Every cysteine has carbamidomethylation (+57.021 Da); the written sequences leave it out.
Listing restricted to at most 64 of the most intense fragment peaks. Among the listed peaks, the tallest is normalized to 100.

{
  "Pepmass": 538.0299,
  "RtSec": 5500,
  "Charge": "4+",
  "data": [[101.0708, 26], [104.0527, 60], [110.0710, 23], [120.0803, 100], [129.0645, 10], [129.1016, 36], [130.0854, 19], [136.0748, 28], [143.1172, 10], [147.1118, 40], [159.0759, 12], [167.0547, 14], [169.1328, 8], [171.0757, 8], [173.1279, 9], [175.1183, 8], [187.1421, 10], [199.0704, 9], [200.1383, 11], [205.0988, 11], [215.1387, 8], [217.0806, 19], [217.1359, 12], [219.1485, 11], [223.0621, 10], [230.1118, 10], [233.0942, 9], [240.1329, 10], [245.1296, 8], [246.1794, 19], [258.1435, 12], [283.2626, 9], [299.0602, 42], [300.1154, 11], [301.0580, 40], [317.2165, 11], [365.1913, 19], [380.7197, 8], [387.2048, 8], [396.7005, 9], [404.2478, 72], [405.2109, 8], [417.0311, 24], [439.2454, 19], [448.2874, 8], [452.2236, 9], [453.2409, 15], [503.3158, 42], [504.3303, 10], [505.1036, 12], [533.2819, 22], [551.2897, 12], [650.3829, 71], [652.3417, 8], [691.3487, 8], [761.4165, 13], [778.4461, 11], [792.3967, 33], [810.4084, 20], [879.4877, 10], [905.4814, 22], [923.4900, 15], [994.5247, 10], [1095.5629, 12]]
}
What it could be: {"NLHSVTGTLMTDTQFVSAVK": 0.99}
Modified residues: none | Chemical formula: C93H153N25O31S | Calculated mass: 2148.0885 Da | Share of listed intensity explained: 75% | Bonds covered: 15 of 19 | Organism: Homo sapiens | Stretches of unproven order: N1-H3, G7-T8, T11-D12
Peak identities:
101.0708 → imm. Q
104.0527 → imm. M
110.0710 → imm. H
120.0803 → imm. F
129.1016 → y1-H2O
130.0854 → y1-NH3
147.1118 → y1
159.0759 → internal-TG
187.1421 → internal-TL-CO
199.0704 → internal-TD-H2O
200.1383 → a2
205.0988 → internal-MT-CO
215.1387 → internal-TL
217.0806 → internal-TD
217.1359 → internal-LM-CO
230.1118 → internal-TQ
233.0942 → internal-MT
240.1329 → internal-VTG-H2O
245.1296 → internal-LM
246.1794 → y2
258.1435 → internal-VTG
317.2165 → y3
365.1913 → b3
380.7197 → y7-H2O++
396.7005 → b8-H2O++
404.2478 → y4
405.2109 → internal-FVSA
452.2236 → b4
453.2409 → b9-H2O++
503.3158 → y5
533.2819 → b5-H2O
551.2897 → b5
650.3829 → y6
652.3417 → b6
691.3487 → b7-H2O
761.4165 → y7-NH3
778.4461 → y7
792.3967 → b8-H2O
810.4084 → b8
879.4877 → y8
905.4814 → b9-H2O
923.4900 → b9
1095.5629 → y10

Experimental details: The sample material stems from Homo sapiens. The sample: material: ejaculated spermatozoa. Proteins were proteolysed with trypsin. Peptide fragmentation: HCD.